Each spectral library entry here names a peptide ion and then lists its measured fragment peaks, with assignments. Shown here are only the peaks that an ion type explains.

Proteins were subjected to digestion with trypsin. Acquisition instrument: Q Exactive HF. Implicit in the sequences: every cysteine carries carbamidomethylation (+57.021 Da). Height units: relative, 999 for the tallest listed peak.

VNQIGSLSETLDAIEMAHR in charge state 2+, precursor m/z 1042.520
175.119|339 "y1"; 342.176|353 "b3"; 643.294|355 "y5"; 827.403|300 "y7"; 942.443|254 "y8"; 1033.515|208 "p-H2O^2"; 1156.566|288 "y10"; 1285.623|206 "y11"; 1372.641|827 "y12"; 1572.745|267 "y14";
1629.768|999 "y15"; 1742.859|221 "y16"
Certainty: 0.90

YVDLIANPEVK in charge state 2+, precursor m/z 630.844
87.055|75 "N immonium"; 102.055|209 "E immonium"; 129.102|999 "y1-H2O"; 130.086|244 "y1-NH3"; 136.075|977 "Y immonium"; 147.113|371 "y1"; 235.143|568 "a2"; 246.179|140 "y2"; 263.139|154 "b2"; 326.171|70 "internal PEV";
342.202|47 "internal DLI"; 378.165|276 "b3"; 472.277|281 "y4"; 586.317|81 "y5"; 657.353|179 "y6"; 770.441|130 "y7"; 883.521|59 "y8"; 998.546|170 "y9"
Certainty: 0.99

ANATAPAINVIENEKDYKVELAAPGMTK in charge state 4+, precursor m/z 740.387
248.160|155 "y2"; 257.124|319 "b3"; 282.181|212 "internal PAI"; 340.160|274 "b4-H2O"; 396.226|241 "internal PAIN"; 411.202|204 "b5-H2O"; 412.183|179 "b5-NH3"; 429.213|866 "b5"; 495.293|247 "internal PAINV"; 533.274|960 "y5";
580.274|464 "b7-NH3"; 604.310|332 "y6"; 654.349|184 "y12^2"; 675.348|371 "y7"; 679.343|592 "y18^3"; 788.426|452 "y8"; 807.402|999 "b9-NH3"; 844.112|545 "y23^3"; 917.467|619 "y9"; 961.980|171 "y17^2";
1016.540|418 "y10"; 1018.522|493 "y18^2"; 1068.051|181 "y19^2"; 1125.080|387 "y20^2"; 1181.618|165 "y21^2"; 1265.661|187 "y23^2"; 1292.677|503 "y24-NH3^2"
Certainty: 0.99